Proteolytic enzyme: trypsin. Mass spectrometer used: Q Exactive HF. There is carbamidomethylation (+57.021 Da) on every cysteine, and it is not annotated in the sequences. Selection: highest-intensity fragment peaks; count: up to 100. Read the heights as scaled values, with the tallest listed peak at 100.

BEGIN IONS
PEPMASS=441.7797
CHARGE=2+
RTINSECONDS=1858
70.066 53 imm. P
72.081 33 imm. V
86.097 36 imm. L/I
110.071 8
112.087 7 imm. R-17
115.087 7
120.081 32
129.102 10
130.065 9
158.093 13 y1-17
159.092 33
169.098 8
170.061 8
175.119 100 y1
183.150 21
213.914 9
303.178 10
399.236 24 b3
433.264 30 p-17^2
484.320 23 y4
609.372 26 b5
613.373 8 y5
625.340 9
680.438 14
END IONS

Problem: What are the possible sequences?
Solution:
* RLEPLVR (95%)

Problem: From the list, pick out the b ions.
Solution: b3 and b5.

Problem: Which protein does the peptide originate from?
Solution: 4-hydroxy-tetrahydrodipicolinate synthase (dapA, A0ACD4B237, Microbacterium maritypicum), residues 239 to 245.

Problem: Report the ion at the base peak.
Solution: What appears at m/z 175.119 is y1, namely the last residue (R), charge 1+.

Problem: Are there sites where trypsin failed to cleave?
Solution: Yes; the enzyme missed 1, after R1.